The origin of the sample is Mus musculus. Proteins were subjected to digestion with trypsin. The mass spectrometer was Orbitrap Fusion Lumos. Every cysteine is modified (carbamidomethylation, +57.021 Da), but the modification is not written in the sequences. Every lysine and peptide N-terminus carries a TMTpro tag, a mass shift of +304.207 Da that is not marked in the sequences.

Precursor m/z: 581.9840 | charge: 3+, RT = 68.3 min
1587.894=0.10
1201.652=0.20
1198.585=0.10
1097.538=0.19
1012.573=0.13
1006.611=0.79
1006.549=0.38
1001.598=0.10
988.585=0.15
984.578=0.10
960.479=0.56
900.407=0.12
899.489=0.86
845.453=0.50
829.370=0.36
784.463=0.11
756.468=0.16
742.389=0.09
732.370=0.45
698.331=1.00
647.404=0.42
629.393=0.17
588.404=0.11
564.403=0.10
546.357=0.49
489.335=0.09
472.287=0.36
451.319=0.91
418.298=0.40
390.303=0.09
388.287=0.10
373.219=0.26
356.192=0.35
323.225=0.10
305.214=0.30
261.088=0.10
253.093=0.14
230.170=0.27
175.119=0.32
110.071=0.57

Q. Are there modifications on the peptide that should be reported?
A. No, none.

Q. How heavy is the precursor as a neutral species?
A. With 1.00728 as the proton mass, (m/z − 1.00728) × 3 = 1742.930 Da.

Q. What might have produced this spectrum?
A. LQTHDIMEVPTR
How sure: almost certain, 99%

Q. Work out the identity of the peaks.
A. 110.071 = imm H; 175.119 = y1; 253.093 = int HD; 261.088 = int ME; 305.214 = whole tag; 356.192 = y3-NH3; 373.219 = y3; 390.303 = a1; 418.298 = b1; 472.287 = y4; 546.357 = b2; 629.393 = b3-H2O; 647.404 = b3; 732.370 = y6; 756.468 = a4; 784.463 = b4; 845.453 = y7; 899.489 = b5; 960.479 = y8; 984.578 = a6; 1012.573 = b6; 1097.538 = y9; 1198.585 = y10

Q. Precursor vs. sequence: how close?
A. That is an error of -0.5 ppm, since the calculated m/z is 581.9843.